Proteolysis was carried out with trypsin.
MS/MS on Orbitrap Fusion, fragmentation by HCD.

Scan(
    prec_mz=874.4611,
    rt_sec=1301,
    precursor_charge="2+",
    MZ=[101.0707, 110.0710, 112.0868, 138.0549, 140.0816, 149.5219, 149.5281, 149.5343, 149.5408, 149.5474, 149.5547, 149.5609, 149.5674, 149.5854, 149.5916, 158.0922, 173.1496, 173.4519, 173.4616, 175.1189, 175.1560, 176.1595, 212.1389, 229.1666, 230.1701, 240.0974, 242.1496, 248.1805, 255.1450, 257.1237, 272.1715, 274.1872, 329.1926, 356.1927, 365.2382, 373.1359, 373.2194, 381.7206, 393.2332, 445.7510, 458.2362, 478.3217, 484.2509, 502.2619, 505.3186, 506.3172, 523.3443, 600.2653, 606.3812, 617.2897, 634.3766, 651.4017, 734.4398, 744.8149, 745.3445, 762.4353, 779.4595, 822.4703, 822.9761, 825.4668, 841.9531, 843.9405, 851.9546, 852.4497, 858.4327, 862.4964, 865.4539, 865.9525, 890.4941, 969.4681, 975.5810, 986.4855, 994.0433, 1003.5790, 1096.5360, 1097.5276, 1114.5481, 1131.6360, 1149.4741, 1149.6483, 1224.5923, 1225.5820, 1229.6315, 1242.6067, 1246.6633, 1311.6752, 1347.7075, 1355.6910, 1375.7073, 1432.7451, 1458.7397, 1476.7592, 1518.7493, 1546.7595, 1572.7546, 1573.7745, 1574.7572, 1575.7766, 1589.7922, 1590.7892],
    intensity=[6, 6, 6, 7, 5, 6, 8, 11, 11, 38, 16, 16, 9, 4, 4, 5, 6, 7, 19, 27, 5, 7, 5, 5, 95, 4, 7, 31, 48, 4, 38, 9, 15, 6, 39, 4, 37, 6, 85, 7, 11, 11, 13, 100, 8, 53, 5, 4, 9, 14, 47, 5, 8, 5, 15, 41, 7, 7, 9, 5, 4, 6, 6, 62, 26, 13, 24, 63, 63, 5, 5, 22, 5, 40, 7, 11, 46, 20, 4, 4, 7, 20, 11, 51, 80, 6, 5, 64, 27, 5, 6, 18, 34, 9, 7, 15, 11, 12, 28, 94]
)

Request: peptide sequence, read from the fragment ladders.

The precursor appears at m/z 874.4611 with charge 2+; its neutral mass is 1746.908 Da.

y series from the C-terminal end, starting value H2O + H+ (19.018):
y1 175.1189: +156.1011 = R
y2 272.1715: +97.0526 = P
y3 373.2194: +101.0479 = T
y4 502.2619: +129.0425 = E
y5 617.2897: +115.0278 = D
y6 745.3445: +128.0548 = Q
y7 858.4327: +113.0882 = L/I
y8 986.4855: +128.0528 = Q
y9 1114.5481: +128.0626 = Q
y10 1242.6067: +128.0586 = Q
y11 1355.6910: +113.0843 = L/I
Going from the last y ion to the whole peptide (MH+): 392.22 = Y with the terminal +229.16

For the b series, read from the N-terminus and start from a proton (1.007):
b1 393.2332: +392.2259 = Y with the terminal +229.16
b2 506.3172: +113.0840 = L/I
b3 634.3766: +128.0594 = Q
b4 762.4353: +128.0587 = Q
b5 890.4941: +128.0588 = Q
b6 1003.5790: +113.0849 = L/I
b7 1131.6360: +128.0570 = Q
b8 1246.6633: +115.0273 = D
b9 1375.7073: +129.0440 = E
b10 1476.7592: +101.0519 = T
Gap from the last b ion to MH+ - H2O: 253.15 = possibly P + R (order not shown)

This spectrum was matched to (tmt)-YLQQQLQDETPR, which has a computed mass of 1746.910 Da. The mass differences alone cannot distinguish L from I.

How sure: 99%
Annotation: y1 (175.1189); y2 (272.1715); y3 (373.2194); y4 (502.2619); y5 (617.2897); y6 (745.3445); y7 (858.4327); y8 (986.4855); y9 (1114.5481); y10 (1242.6067); y11 (1355.6910); b1 (393.2332); b2 (506.3172); b3 (634.3766); b4 (762.4353); b5 (890.4941); b6 (1003.5790); b7 (1131.6360); b8 (1246.6633); b9 (1375.7073); b10 (1476.7592); y1-NH3 (158.0922); y2-NH3 (255.1450); y3-NH3 (356.1927); y4-H2O (484.2509); y5-NH3 (600.2653); y8-NH3 (969.4681); y9-H2O (1096.5360); y9-NH3 (1097.5276); y10-H2O (1224.5923); y10-NH3 (1225.5820); b8-NH3 (1229.6315); b10-H2O (1458.7397); a1 (365.2382); a2 (478.3217); a3 (606.3812); a4 (734.4398); a5 (862.4964); a6 (975.5810); a9 (1347.7075); parent-H2O^2 (865.4539); parent-NH3^2 (865.9525); internal LQ (242.1496); internal QQ (257.1237); internal QDE (373.1359); immonium Q (101.0707); immonium R-NH3 (112.0868); cleaved tag (230.1701)